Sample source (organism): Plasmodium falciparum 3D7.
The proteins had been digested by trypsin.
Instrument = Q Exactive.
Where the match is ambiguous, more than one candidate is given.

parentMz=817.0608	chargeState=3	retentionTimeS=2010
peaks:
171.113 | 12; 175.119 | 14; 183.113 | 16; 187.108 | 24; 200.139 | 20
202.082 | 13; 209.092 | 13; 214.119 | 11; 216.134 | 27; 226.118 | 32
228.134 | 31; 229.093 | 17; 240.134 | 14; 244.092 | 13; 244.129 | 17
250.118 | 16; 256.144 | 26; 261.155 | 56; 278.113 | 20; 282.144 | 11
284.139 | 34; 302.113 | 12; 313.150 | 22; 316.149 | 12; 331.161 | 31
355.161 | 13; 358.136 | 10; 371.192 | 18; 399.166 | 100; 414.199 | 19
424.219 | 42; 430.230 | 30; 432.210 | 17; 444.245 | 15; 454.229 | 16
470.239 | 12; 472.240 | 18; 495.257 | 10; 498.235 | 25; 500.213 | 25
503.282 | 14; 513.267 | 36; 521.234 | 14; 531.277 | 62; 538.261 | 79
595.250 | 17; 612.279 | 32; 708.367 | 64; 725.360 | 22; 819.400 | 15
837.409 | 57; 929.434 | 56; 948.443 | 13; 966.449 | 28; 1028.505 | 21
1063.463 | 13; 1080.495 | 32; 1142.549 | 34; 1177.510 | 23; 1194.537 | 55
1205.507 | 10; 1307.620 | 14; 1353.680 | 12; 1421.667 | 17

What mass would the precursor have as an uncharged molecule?
(m/z − 1.00728) × 3 = 2448.161 Da.

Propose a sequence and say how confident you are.
SKDVTPWDVNINNEEGINYNK (99%)

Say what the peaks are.
* 171.11 = int GI
* 200.14 = int NI-CO
* 214.12 = int VN
* 216.13 = b2
* 228.13 = int NI
* 229.09 = int NN
* 244.09 = int NE
* 244.13 = y2-NH3
* 250.12 = int NY-CO
* 256.14 = int PW-CO
* 261.16 = y2
* 278.11 = int NY
* 284.14 = int PW
* 302.11 = int WD
* 313.15 = b3-H2O
* 316.15 = int DVT
* 331.16 = b3
* 358.14 = int NNE
* 399.17 = int PWD
* 414.20 = int EGIN
* 424.22 = y3
* 430.23 = b4
* 444.25 = int KDVT
* 498.24 = int PWDV
* 500.21 = int TPWD
* 503.28 = a5
* 513.27 = b5-H2O
* 521.23 = y4-NH3
* 531.28 = b5
* 538.26 = y4
* 612.28 = int PWDVN
* 708.37 = y6
* 725.36 = int PWDVNI
* 819.40 = y7-H2O
* 837.41 = y7
* 929.43 = b8
* 948.44 = y8-H2O
* 966.45 = y8
* 1028.51 = b9
* 1063.46 = y9-NH3
* 1080.50 = y9
* 1142.55 = b10
* 1177.51 = y10-NH3
* 1194.54 = y10
* 1307.62 = y11
* 1421.67 = y12

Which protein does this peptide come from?
tryptophan--tRNA ligase (PF3D7_1336900, Q8IDW3), residues 229 to 249.

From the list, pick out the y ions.
y2, y3, y4, y6, y7, y8, y9, y10, y11 and y12.

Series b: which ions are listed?
b2, b3, b4, b5, b8, b9 and b10.